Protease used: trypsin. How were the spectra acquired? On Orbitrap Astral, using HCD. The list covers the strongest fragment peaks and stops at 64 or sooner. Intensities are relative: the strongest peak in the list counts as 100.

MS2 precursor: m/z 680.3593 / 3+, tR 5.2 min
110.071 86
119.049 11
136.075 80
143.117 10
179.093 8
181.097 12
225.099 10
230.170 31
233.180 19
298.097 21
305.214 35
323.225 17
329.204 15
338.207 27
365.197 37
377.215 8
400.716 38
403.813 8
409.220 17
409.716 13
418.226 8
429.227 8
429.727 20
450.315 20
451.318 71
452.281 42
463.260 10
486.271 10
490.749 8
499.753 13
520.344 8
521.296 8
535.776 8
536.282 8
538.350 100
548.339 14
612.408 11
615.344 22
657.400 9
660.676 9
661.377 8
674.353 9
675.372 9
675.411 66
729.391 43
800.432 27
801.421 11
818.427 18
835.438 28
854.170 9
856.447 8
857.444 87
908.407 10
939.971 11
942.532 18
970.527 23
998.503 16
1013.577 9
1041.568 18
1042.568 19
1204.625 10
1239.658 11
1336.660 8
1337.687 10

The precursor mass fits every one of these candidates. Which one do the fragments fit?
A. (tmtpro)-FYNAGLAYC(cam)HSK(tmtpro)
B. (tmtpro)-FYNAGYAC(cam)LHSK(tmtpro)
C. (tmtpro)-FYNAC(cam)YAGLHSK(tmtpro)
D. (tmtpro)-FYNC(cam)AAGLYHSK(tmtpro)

It is A, (tmtpro)-FYNAGLAYC(cam)HSK(tmtpro). In terms of matched b and y ions, the counts are 16 for A, 10 for B, 9 for C and 7 for D.

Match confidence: 0.99
Explained peaks: imm H at 110.071, imm Y at 136.075, internal-HS at 225.099, internal-C(cam)H at 298.097, intact tag at 305.214, y3-18(2+) at 329.204, y3(2+) at 338.207, y4-18(2+) at 409.220, y4(2+) at 418.226, y1 at 451.318, b1 at 452.281, y5-18(2+) at 490.749, y5(2+) at 499.753, y2-18 at 520.344, y2 at 538.350, b2 at 615.344, y3-18 at 657.400, p-18(3+) at 674.353, y3 at 675.411, b3 at 729.391, b4 at 800.432, y4 at 835.438, b5 at 857.444, a6 at 942.532, b6 at 970.527, y5 at 998.503, b7 at 1041.568, b7 isotope at 1042.568, b8 at 1204.625